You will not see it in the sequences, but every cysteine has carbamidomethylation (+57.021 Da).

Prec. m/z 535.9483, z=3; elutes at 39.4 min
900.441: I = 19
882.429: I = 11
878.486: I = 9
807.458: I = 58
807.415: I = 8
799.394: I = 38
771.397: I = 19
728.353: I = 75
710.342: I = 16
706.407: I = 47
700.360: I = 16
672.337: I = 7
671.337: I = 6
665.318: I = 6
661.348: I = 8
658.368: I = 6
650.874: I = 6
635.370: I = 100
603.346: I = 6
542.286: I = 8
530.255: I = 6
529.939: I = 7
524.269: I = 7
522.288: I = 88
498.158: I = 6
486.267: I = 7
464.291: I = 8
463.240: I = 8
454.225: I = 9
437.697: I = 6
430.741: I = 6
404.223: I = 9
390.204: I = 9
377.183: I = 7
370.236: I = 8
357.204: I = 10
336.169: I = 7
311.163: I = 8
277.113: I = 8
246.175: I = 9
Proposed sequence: KIAGDGEGATALFEVK 90%
Modified residues: none; Formula: C71H116N18O24; Calculated mass: 1604.8410 Da; Share of listed intensity explained: 84%; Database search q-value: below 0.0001; Neutral mass: 1604.823 Da; Residues the ladder does not order: K1-G4, D5-G6, F13-E14, V15-K16
Fragment ions:
246.175	y2
277.113	int(FE)
336.169	b7^2
357.204	y3-H2O
370.236	b4
404.223	y7^2
430.741	y8-H2O^2
522.288	y4
524.269	y10-NH3^2
529.939	p-H2O^3
542.286	b6
635.370	y5
671.337	b7
672.337	b14-NH3^2
700.360	a8
706.407	y6
710.342	b8-H2O
728.353	b8
771.397	a9
799.394	b9
807.458	y7
878.486	y8
882.429	b10-H2O
900.441	b10

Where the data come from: Proteolysis: trypsin.